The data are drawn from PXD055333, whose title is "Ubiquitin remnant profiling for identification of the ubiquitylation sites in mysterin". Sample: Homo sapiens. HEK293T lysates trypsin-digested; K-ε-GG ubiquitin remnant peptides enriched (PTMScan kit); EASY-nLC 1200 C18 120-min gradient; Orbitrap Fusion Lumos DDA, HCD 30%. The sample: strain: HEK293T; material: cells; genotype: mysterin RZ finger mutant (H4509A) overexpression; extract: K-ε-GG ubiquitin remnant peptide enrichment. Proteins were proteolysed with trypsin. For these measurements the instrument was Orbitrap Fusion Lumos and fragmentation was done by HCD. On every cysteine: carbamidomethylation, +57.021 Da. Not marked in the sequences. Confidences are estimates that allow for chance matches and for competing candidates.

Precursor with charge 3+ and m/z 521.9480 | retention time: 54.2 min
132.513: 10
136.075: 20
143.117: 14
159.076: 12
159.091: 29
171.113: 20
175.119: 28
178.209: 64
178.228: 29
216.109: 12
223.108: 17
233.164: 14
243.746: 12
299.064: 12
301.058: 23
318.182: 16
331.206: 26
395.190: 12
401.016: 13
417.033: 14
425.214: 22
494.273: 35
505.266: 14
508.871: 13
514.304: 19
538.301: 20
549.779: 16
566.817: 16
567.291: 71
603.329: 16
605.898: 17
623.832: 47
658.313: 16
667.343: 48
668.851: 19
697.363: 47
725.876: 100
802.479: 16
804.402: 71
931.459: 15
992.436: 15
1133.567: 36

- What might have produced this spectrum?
  LGFISK[GG]HELYSR (prob. 99%)

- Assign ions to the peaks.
  136.075 is imm Y, 143.117 is a2, 171.113 is b2, 175.119 is y1, 318.182 is b3, 425.214 is y3, 538.301 is y4, 567.291 is y8 2+, 623.832 is y9 2+, 667.343 is y5, 697.363 is y10 2+, 725.876 is y11 2+, 804.402 is y6, 1133.567 is y8

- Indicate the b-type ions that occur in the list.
  b2 and b3.

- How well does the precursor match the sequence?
  Compared with the calculated m/z (521.9475), the error amounts to +1.1 ppm.

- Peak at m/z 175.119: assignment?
  The peak at m/z 175.119 is assigned to y1, which represents the last residue (R), charge 1+.